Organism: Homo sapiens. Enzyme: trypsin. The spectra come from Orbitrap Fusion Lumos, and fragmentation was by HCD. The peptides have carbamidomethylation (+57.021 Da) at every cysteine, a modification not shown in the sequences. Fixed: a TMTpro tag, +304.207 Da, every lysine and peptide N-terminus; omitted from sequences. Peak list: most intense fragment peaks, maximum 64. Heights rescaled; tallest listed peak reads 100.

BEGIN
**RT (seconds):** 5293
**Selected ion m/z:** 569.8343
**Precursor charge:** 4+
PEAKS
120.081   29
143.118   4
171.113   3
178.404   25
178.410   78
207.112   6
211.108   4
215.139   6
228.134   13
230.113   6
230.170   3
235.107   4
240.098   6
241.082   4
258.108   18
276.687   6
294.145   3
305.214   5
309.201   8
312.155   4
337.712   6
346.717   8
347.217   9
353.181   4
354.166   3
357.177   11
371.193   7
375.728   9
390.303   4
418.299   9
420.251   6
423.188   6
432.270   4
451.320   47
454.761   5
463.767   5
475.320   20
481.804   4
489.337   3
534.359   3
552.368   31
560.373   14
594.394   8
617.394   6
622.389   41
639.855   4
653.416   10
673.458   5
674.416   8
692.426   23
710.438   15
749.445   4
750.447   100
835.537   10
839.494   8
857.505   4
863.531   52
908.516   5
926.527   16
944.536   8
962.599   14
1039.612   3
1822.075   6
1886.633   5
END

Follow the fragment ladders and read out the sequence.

The 4+ precursor ion, m/z 569.8343, has neutral mass 2275.308 Da.

Reading the y ions from the C-terminus, with water plus a proton (19.018) as the start:
y1 451.320: +432.302 = K(+304.21)
y2 552.368: +101.048 = T
y3 653.416: +101.048 = T
y4 710.438: +57.022 = G
y5 857.505: +147.067 = F
y6 944.536: +87.031 = S
Final y -> MH+: 1331.78 = a gap that this step does not resolve

b ions, from the N-terminus, starting at a proton (1.007):
b1 418.299: +417.292 = L/I with the terminal +304.21
b2 475.320: +57.021 = G
b3 622.389: +147.069 = F
b? 750.447: +128.058 = a gap that could be Q, or A + G
b? 863.531: +113.084 = L/I
b? 962.599: +99.068 = V

Joining the ladders at b 962.599 and y 944.536: 370.19 = a gap that this step does not resolve

Result: LGF<128.058>LV<370.19>SFGTTK, incomplete where a mass is shown. L is written for L/I.

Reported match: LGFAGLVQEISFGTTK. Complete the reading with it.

The gap of 128.058 is AG, calculated 128.059.
The gap of 370.19 is QEI, calculated 370.185.
Peptide mass: 2275.307 Da (calculated).

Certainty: 99%
Assignments:
750.45  b5
863.53  b6
451.32  y1
622.39  b3
552.37  y2
120.08  F immonium
692.43  y4-H2O
475.32  b2
258.11  internal-QE
926.53  y6-H2O
710.44  y4
962.60  b7
228.13  internal-VQ
357.18  internal-VQE
835.54  a6
653.42  y3
418.30  b1
839.49  y5-H2O
594.39  a3
944.54  y6
346.72  y4-H2O^2
371.19  internal-QEI
276.69  y2^2
240.10  internal-QE-H2O
207.11  internal-SF-CO
420.25  y5-H2O^2
230.11  internal-QE-CO
305.21  tag ion
463.77  y6-H2O^2
143.12  internal-GL-CO
857.51  y5
390.30  a1
235.11  internal-SF
353.18  internal-QEI-H2O
534.36  y2-H2O
1039.61  y7-H2O
171.11  internal-GL